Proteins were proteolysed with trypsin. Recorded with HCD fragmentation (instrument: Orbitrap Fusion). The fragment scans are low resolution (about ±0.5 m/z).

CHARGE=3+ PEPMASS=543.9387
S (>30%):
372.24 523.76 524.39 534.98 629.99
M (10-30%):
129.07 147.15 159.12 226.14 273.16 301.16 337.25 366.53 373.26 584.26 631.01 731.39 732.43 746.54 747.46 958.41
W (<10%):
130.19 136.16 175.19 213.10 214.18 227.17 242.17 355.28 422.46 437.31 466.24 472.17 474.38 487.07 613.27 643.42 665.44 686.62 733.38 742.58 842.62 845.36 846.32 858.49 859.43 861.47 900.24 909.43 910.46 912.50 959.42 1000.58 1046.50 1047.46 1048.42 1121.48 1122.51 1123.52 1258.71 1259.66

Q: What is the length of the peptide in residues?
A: Length: 13 residues.

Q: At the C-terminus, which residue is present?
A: K = lysine.

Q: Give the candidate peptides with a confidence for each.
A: HYVDRLFDPDPQK, probability 99%

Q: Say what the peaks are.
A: 629.99 b10++; 372.24 y3; 523.76 b8++; 584.26 y5; 301.16 b2; 129.07 y1-H2O; 147.15 y1; 373.26 y3 isotope; 273.16 a2; 355.28 y3-NH3; 665.44 y11++; 643.42 a5; 136.16 immonium Y; 742.58 b12++; 466.24 b7++; 1046.50 b8; 1258.71 b10; 1047.46 b8 isotope; 1259.66 b10 isotope

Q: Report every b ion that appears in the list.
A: b2, b7, b8, b10 and b12.

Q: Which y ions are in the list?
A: y1, y3, y5 and y11.

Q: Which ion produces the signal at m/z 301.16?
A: That's b2 at m/z 301.16, in other words the first 2 residues (HY), charge 1+.

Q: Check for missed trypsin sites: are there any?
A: Yes: after R5 (1 in all).